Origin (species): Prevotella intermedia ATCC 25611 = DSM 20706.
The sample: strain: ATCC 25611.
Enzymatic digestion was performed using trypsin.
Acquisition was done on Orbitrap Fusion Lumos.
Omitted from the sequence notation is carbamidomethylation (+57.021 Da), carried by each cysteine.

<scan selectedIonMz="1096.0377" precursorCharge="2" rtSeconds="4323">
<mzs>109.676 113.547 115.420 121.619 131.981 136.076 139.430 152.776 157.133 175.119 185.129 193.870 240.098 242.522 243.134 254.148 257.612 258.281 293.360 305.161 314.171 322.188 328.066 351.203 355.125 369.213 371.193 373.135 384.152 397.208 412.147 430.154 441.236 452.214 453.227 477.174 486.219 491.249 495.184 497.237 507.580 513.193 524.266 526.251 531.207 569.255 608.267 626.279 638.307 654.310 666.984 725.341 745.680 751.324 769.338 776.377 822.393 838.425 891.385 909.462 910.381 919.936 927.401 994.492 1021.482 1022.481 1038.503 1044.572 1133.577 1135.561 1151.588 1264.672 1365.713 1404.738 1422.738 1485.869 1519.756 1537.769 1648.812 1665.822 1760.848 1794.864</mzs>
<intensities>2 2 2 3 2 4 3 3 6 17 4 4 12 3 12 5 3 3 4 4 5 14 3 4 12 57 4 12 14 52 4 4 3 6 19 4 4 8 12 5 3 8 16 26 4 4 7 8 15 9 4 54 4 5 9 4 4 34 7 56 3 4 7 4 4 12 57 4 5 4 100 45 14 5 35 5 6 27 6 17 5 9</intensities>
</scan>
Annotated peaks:
y1 175.119
y2 322.188
y3 453.227
y4 524.266
y5 638.307
y6 725.341
y7 838.425
y8 909.462
y9 1038.503
y10 1151.588
y11 1264.672
y12 1365.713
y13 1422.738
y14 1537.769
y15 1665.822
y16 1794.864
b4 397.208
b5 526.251
b6 654.310
b7 769.338
b9 927.401
y2-NH3 305.161
y9-NH3 1021.482
y10-H2O 1133.577
y13-H2O 1404.738
y14-H2O 1519.756
y15-NH3 1648.812
b7-H2O 751.324
b9-NH3 910.381
b10-H2O 1022.481
b11-H2O 1135.561
a4 369.213
internal-AI-CO 157.133
internal-AI 185.129
internal-IE 243.134
internal-AIE 314.171
internal-EQD-H2O 355.125
internal-IEQ 371.193
internal-EQD 373.135
internal-EQDG 430.154
internal-IEQD 486.219
Sequence: (-17.03)-QTAIEQDGTILEALSNAMFR (very high, 99%)
Elemental formula: C94H151N25O33S
Calculated monoisotopic mass: 2190.0627 Da
Error: -0.8 ppm
Matched intensity: 80%
Bonds covered: 16 of 19
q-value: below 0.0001
Protein match: Translation initiation factor IF-1 (infA, A0A0H5B2R5)
Residues: 4-23
Observed mass: 2190.061 Da
Residues the ladder does not order: Q1-I4